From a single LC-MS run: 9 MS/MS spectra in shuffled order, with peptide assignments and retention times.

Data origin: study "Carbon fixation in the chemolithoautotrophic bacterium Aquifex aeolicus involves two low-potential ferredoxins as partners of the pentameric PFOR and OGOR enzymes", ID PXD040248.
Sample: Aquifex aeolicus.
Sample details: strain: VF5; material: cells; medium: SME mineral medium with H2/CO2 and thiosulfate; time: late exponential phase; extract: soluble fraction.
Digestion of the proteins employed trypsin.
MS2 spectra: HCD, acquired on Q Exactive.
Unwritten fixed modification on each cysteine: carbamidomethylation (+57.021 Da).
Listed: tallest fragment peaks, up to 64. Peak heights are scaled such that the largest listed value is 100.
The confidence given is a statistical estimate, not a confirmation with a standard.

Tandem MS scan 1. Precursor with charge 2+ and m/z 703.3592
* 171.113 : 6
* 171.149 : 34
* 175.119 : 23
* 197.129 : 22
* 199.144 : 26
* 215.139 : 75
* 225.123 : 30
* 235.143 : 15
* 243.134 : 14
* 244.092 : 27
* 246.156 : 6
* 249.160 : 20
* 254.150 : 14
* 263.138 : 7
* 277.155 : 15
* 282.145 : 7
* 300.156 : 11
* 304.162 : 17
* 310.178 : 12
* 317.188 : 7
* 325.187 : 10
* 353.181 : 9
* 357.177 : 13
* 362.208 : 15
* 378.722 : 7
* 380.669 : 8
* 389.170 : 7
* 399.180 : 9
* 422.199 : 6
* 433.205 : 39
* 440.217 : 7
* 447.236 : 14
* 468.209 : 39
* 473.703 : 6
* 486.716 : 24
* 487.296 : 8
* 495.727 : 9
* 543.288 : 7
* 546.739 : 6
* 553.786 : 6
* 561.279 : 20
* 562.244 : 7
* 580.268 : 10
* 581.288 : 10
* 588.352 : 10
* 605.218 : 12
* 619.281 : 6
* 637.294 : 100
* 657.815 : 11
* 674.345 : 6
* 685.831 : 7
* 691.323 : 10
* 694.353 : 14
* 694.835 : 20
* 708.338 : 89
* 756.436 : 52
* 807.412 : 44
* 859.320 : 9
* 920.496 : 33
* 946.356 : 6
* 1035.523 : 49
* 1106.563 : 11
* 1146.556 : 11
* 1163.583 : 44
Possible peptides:
1. ELGADLVFNHYK [high]
Fragment assignments: y5 708.338 | a2 215.139 | y8 1035.523 | y10 1163.583 | y6 807.412 | b5-H2O 468.209 | y7 920.496 | b2-H2O 225.123 | internal GAD 244.092 | prec-NH3^2 694.835 | y4 561.279 | prec-H2O^2 694.353 | b2 243.134 | y3 447.236 | internal LGAD 357.177 | y2 310.178 | y10-NH3 1146.556 | y9 1106.563 | b3 300.156 | y5-NH3 691.323 | b6-H2O 581.288 | internal FNH 399.180 | b4-H2O 353.181 | b3-H2O 282.145 | internal FNHY 562.244 | internal LG 171.113 | y9^2 553.786
Recorded at 99.1 min

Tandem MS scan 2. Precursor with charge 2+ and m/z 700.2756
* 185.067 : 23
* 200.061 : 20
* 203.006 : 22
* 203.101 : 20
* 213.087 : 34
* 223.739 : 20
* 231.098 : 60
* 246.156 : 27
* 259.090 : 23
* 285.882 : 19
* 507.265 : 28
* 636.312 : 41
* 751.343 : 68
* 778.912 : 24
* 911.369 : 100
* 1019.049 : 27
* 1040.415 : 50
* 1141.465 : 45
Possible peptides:
1. EETECDENFAR [high]
Fragment assignments: y7 911.369 | y6 751.343 | a2 231.098 | y8 1040.415 | y9 1141.465 | y5 636.312 | y4 507.265 | y2 246.156 | b2 259.090
Recorded at 42.4 min

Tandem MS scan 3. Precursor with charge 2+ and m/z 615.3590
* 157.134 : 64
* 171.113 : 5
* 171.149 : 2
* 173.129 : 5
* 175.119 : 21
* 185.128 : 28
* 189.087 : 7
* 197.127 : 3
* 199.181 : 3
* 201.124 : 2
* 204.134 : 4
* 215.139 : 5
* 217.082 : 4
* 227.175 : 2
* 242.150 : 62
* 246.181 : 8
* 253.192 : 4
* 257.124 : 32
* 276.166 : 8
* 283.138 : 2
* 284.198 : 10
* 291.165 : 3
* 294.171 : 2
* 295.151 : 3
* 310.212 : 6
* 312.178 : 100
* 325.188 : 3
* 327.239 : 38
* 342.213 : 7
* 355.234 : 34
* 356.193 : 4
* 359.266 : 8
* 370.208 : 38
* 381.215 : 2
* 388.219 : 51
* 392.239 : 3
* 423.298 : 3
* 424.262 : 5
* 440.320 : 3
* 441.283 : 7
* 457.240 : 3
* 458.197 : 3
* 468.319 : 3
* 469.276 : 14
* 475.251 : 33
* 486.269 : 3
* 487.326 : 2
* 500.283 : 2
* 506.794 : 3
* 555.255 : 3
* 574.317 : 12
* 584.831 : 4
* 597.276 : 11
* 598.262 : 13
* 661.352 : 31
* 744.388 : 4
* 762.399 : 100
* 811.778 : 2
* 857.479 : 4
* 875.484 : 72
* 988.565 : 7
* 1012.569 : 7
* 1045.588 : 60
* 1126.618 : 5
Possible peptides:
1. AIGLITSVSPSGK [high]
Fragment assignments: y8 762.399 | y9 875.484 | a2 157.134 | b3 242.150 | y11 1045.588 | y4 388.219 | y4-H2O 370.208 | a4 327.239 | b4 355.234 | y5 475.251 | y7 661.352 | b2 185.128 | y6 574.317 | internal IGL 284.198 | y10 988.565 | internal TS 189.087 | internal IT 215.139 | internal IG 171.113 | y8-H2O 744.388 | y2 204.134 | y9-H2O 857.479 | y5-H2O 457.240 | y3 291.165 | b5 468.319 | a5 440.320 | y10-NH3^2 486.269 | internal IT-H2O 197.127 | internal LI-CO 199.181 | internal LI 227.175
Recorded at 86.4 min

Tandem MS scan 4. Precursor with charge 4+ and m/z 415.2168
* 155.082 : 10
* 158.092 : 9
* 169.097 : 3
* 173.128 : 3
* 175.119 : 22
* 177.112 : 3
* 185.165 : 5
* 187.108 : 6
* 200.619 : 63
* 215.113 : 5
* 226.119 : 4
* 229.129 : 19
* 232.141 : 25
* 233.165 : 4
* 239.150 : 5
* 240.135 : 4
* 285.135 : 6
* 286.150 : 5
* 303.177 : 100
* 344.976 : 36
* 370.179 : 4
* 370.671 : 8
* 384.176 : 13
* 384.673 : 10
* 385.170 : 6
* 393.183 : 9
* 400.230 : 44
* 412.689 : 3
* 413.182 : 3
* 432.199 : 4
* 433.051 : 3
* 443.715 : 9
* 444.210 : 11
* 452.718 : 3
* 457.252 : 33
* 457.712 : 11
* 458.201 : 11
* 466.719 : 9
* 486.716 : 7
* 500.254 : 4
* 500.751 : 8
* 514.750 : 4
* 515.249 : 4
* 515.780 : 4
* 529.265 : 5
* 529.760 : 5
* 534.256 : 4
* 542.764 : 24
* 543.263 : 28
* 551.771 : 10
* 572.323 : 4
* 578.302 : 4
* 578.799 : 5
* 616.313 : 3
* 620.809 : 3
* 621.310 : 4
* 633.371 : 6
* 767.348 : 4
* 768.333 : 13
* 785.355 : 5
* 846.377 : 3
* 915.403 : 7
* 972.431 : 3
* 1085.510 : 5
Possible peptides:
1. QKEDFHFIGVGPAGR [high]
Fragment assignments: y3 303.177 | y4^2 200.619 | y4 400.230 | y5 457.252 | b9-H2O^2 M+1 543.263 | y2 232.141 | b9-H2O^2 542.764 | y1 175.119 | y5^2 229.129 | b6-NH3 768.333 | b6-H2O^2 384.176 | b7-H2O^2 457.712 | b7-NH3^2 458.201 | b9^2 551.771 | b6-NH3^2 384.673 | internal GP 155.082 | b6^2 393.183 | b7^2 466.719 | y1-NH3 158.092 | b7-NH3 915.403 | internal FH 285.135 | b9-NH3 1085.510 | y3-NH3 286.150 | b2-H2O 239.150 | b6 785.355 | y2-NH3 215.113 | b11-H2O^2 M+1 621.310 | b2-NH3 240.135 | b6-H2O 767.348 | b8-NH3^2 M+1 515.249 | internal GPA 226.119 | b8-NH3^2 514.750 | b11-H2O^2 620.809 | internal PA 169.097
Recorded at 76.7 min

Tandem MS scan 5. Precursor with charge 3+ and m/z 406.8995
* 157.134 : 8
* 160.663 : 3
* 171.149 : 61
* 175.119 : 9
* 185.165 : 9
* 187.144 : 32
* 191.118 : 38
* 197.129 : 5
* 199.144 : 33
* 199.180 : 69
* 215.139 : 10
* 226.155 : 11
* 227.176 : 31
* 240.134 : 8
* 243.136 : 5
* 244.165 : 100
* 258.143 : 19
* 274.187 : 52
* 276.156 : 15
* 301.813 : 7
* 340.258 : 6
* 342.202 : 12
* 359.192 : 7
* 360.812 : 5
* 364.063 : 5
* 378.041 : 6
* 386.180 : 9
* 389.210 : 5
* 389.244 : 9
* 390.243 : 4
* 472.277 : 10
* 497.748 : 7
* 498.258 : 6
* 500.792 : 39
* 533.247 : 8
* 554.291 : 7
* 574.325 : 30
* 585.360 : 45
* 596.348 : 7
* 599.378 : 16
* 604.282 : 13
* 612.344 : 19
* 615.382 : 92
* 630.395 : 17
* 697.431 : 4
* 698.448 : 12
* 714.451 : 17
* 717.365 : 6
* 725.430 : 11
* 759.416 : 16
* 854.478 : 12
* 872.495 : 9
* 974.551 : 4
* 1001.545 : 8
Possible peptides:
1. AFGRGDLLLEK [high]
Fragment assignments: y9^2 500.792 | a2 191.118 | y10^2 574.325 | y2-H2O 258.143 | y2 276.156 | b6 604.282 | b9^2 472.277 | y3 389.244 | b7^2 359.192 | b7 717.365
Recorded at 77.3 min

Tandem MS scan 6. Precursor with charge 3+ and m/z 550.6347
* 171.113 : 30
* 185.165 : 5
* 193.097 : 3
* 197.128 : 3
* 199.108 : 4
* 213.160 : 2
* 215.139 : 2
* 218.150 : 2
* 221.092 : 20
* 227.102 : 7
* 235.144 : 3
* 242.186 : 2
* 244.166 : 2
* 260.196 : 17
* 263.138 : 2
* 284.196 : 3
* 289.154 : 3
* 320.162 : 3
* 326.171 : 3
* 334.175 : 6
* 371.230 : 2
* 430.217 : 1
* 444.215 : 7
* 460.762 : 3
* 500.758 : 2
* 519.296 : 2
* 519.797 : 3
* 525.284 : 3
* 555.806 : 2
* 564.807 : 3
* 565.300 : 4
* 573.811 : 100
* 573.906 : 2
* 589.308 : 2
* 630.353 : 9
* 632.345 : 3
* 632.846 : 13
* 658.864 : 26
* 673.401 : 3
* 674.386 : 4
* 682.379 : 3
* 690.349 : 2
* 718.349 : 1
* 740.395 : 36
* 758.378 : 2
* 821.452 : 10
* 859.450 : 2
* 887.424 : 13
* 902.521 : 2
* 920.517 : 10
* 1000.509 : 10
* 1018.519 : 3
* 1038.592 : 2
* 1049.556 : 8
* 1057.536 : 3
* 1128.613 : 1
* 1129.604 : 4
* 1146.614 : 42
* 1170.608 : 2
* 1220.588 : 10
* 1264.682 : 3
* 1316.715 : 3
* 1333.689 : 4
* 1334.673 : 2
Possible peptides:
1. AVYGLPEVFREEIK [high]
Fragment assignments: y9^2 573.811 | y9 1146.614 | y12^2 740.395 | b2 171.113 | y11^2 658.864 | internal YG 221.092 | y2 260.196 | y7 920.517 | y6 821.452 | y10^2 630.353 | y8 1049.556 | internal PE 227.102 | b3 334.175 | internal PE-CO 199.108 | y9-NH3^2 565.300 | y5 674.386 | internal PEV 326.171 | y7^2 460.762 | y9-H2O^2 564.807 | internal VY-CO 235.144 | y8^2 525.284 | y11 1316.715 | internal YG-CO 193.097 | internal VYG 320.162 | internal PEVFRE 758.378 | y3-H2O 371.230 | y2-H2O 242.186 | internal VY 263.138 | y9-H2O 1128.613
Recorded at 123.7 min

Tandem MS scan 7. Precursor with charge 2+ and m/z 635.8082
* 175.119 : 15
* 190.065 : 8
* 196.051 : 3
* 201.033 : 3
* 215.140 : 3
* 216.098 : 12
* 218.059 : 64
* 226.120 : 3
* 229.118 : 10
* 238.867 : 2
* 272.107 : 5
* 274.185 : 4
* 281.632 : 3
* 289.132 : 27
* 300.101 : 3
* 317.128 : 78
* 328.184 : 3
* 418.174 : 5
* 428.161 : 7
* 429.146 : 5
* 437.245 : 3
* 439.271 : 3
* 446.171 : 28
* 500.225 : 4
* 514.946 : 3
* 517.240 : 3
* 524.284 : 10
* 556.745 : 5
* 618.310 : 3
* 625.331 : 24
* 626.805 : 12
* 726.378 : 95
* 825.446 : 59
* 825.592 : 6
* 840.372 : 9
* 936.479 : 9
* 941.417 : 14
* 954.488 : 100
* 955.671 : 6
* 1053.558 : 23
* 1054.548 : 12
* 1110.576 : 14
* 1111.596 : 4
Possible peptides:
1. CGVEVTTSYVR [high]
Fragment assignments: y8 954.488 | y6 726.378 | b3 317.128 | b2 218.059 | y7 825.446 | b4 446.171 | a3 289.132 | y5 625.331 | y9 1053.558 | y1 175.119 | y10 1110.576 | prec-H2O^2 626.805 | y4 524.284 | internal VE 229.118 | y8-H2O 936.479 | a2 190.065 | b4-H2O 428.161 | a4 418.174 | y2 274.185 | internal VEV 328.184
Recorded at 66.0 min

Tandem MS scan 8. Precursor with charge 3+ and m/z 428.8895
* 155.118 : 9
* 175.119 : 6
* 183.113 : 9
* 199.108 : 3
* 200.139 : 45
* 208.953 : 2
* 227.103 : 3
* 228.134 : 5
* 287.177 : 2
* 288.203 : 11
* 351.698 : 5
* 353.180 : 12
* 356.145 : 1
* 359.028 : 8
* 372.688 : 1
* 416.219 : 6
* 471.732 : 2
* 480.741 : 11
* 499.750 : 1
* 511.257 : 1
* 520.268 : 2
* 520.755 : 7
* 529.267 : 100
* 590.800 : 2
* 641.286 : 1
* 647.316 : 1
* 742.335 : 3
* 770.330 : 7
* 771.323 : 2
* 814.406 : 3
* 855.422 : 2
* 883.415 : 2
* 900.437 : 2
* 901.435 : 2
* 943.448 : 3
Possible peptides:
1. NIPEEERELR [high]
Fragment assignments: y8^2 529.267 | a2 200.139 | y8^3 353.180 | y2 288.203 | y7^2 480.741 | y8-NH3^2 520.755 | internal PEEERE 770.330 | y6^2 416.219 | y1 175.119 | b2 228.134 | y5^2 351.698 | y7-NH3 943.448 | internal PE-CO 199.108 | y6-NH3 814.406 | internal PE 227.103 | y7-H2O^2 471.732 | y4^2 287.177 | internal PEEER 641.286 | internal PEE 356.145
Recorded at 43.4 min

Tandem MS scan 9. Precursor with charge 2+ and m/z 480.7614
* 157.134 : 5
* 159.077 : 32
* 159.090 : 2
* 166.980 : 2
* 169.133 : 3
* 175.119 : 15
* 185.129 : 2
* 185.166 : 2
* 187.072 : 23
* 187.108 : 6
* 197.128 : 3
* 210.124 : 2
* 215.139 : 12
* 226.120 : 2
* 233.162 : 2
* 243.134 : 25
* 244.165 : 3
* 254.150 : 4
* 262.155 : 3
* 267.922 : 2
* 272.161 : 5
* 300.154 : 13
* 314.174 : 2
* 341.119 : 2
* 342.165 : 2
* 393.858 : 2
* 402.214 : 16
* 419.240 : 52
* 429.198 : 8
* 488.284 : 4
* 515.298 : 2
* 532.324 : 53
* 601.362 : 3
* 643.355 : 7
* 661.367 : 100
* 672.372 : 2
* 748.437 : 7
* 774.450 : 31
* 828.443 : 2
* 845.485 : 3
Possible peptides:
1. DAIEIPFR [high]
Fragment assignments: y5 661.367 | y4 532.324 | y3 419.240 | a2 159.077 | y6 774.450 | internal IE 243.134 | b2 187.072 | y3-NH3 402.214 | y1 175.119 | b3 300.154 | internal IE-CO 215.139 | b4 429.198 | y5-H2O 643.355 | internal AI-CO 157.134 | a3 272.161 | y7 845.485 | y4-NH3 515.298 | internal AI 185.129
Recorded at 109.2 min